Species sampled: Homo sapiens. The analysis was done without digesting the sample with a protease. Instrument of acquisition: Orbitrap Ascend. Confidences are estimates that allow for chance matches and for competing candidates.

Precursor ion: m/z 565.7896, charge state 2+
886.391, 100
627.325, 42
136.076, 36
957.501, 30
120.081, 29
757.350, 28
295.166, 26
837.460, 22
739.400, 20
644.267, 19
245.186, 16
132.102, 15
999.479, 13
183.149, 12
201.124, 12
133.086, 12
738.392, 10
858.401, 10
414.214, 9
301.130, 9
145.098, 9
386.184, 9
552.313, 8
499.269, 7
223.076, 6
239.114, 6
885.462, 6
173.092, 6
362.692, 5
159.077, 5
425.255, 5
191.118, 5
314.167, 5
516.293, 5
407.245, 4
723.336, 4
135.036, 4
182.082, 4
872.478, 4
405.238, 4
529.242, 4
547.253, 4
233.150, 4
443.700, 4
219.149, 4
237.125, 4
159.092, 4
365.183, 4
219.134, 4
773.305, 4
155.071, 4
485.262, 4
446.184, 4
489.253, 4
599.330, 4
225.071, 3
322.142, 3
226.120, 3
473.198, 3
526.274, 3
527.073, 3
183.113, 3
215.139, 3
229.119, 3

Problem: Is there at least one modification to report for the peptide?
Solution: No, none to report.

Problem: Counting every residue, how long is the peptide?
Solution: 9 residues long.

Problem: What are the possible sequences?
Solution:
1) YHIDDLELL	near certain, 99%

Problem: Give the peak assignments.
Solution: 886.391 b(7), 136.076 Y immonium, 757.350 b(6), 644.267 b(5), 245.186 y(2), 132.102 y(1), 999.479 b(8), 858.401 a(7), 414.214 b(3), 301.130 b(2), 529.242 b(4), 443.700 b(7)^2+
Likely interfering peptide: THFLQPIYL, 2+, precursor 566.31. Ions: 239.114 b(2), 295.166 y(2), 386.184 b(3), 499.269 b(4), 627.325 b(5), 837.460 b(7)